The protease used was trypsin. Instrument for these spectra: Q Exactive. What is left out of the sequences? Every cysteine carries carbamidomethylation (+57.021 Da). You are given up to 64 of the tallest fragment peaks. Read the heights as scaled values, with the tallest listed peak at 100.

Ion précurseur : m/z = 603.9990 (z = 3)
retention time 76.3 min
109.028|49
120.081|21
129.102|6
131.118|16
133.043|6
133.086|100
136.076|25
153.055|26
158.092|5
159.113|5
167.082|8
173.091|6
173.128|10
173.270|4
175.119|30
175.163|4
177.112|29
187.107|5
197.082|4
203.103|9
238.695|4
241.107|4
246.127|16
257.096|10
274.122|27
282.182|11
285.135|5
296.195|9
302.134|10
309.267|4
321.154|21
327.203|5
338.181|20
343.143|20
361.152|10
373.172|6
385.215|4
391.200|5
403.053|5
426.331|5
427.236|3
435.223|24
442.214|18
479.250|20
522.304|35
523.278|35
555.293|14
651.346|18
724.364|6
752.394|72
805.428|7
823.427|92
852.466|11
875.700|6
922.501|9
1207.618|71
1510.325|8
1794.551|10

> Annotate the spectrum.
175.119: y1 +R
338.181: y2 +Y
522.304: y4 +AI
651.346: y5 +E
752.394: y6 +T
823.427: y7 +A
922.501: y8 +V
274.122: b2 +IC
158.092: y1-NH3
321.154: y2-NH3
805.428: y7-H2O
555.293: b5-H2O
246.127: a2
302.134: internal ATE
343.143: internal CLS-H2O
361.152: internal CLS
373.172: internal ATEA
133.043: imm(C(cam))
136.076: imm(Y)

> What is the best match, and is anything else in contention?
ICLSVLTTVATEAIYR 98%

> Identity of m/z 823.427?
Ion: y7. m/z: 823.427. Corresponds to the last 7 residues (ATEAIYR), charge 1+.